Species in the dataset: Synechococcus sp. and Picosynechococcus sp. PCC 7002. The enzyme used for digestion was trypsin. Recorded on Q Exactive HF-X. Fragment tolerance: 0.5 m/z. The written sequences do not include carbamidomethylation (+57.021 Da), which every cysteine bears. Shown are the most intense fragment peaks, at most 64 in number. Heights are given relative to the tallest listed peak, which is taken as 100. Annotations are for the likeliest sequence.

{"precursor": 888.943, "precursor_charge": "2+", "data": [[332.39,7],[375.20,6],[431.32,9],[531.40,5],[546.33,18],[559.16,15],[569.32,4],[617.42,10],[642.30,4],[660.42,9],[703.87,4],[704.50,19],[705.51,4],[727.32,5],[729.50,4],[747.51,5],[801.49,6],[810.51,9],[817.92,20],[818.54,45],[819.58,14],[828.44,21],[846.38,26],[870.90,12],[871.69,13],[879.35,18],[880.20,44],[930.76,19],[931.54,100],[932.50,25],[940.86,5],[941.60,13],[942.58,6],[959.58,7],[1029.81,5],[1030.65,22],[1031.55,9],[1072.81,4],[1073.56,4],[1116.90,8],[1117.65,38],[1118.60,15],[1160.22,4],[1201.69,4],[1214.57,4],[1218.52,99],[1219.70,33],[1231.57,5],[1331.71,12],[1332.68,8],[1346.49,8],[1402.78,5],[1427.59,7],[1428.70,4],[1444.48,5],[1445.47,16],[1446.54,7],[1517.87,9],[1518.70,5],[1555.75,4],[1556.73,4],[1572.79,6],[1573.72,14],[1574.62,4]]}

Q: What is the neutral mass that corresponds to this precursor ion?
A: 1775.871 Da, i.e. (m/z − 1.00728) × 2.

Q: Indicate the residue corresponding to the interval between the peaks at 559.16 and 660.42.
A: With a residue mass of 101.05, threonine (T) matches the gap of 101.26.

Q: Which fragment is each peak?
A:
y3: 332.39
y4: 431.32
y5: 546.33
y6: 617.42
y7: 704.50
y8: 818.54
y9: 931.54
y10: 1030.65
y11: 1117.65
y12: 1218.52
y13: 1331.71
y14: 1402.78
y15: 1517.87
b3: 375.20
b5: 559.16
b6: 660.42
b7: 747.51
b8: 846.38
b9: 959.58
b10: 1073.56
b12: 1231.57
b13: 1346.49
b14: 1445.47
b15: 1573.72
y8-NH3: 801.49
y12-NH3: 1201.69
b6-H2O: 642.30
b7-H2O: 729.50
b8-H2O: 828.44
b9-H2O: 941.60
b12-NH3: 1214.57
b14-H2O: 1427.59
b15-H2O: 1555.75
b15-NH3: 1556.73
a5: 531.40
prec-H2O^2: 880.20
y7 iso1: 705.51
y8 iso1: 819.58
y9 iso1: 932.50
y10 iso1: 1031.55
y11 iso1: 1118.60
y12 iso1: 1219.70
y13 iso1: 1332.68
b14 iso1: 1446.54
y15 iso1: 1518.70
b15 iso1: 1574.62

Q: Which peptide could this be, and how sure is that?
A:
#1 MQDAITSVINSADVQGK, probability 99%

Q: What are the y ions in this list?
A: y3, y4, y5, y6, y7, y8, y9, y10, y11, y12, y13, y14 and y15.